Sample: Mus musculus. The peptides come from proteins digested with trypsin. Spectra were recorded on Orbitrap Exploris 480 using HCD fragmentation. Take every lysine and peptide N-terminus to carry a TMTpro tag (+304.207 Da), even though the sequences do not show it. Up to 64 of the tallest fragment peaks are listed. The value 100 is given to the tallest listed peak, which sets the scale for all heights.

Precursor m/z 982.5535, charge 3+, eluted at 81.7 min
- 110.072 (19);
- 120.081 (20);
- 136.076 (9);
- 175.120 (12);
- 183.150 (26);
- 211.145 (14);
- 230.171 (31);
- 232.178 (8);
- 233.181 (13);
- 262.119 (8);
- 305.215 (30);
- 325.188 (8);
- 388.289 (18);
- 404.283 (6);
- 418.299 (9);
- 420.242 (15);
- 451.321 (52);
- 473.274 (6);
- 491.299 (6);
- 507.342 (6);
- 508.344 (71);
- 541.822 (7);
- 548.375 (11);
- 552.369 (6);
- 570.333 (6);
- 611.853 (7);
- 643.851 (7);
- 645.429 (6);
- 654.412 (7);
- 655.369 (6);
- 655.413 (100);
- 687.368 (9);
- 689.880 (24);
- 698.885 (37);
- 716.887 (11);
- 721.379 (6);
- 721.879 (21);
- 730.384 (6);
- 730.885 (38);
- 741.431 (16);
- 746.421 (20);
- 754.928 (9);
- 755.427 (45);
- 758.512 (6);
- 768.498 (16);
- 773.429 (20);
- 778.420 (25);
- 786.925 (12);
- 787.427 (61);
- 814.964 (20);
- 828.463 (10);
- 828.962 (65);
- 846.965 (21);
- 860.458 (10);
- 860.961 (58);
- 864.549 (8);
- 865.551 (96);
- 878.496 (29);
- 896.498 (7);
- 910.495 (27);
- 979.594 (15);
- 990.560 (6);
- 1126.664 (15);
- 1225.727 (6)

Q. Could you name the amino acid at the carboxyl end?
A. K, that is, lysine.

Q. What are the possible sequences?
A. DKETGM[Oxidation]SSLFVFNPIFGK - 99%

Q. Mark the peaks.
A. y1 = 451.321; y2 = 508.344; y3 = 655.413; y4 = 768.498; y5 = 865.551; y6 = 979.594; y7 = 1126.664; y8 = 1225.727; b1 = 420.242; b3^2+ = 491.299; b4^2+ = 541.822; b5^2+ = 570.333; b6^2+ = 643.851; b7^2+ = 687.368; b8^2+ = 730.885; b9^2+ = 787.427; b10^2+ = 860.961; b11^2+ = 910.495; b8-H2O^2+ = 721.879; b9-H2O^2+ = 778.420; int(PI-CO) = 183.150; int(PI) = 211.145; int(FN) = 262.119; int(NPI) = 325.188; immonium F = 120.081; intact tag = 305.215

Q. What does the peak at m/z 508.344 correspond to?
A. For m/z 508.344, the assignment is y2: the last 2 residues (GK), charge 1+.

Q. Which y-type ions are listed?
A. y1, y2, y3, y4, y5, y6, y7 and y8.

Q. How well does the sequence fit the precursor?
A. The deviation from the calculated m/z of 982.5469 is +6.7 ppm.

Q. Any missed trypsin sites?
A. Yes, 1: after K2.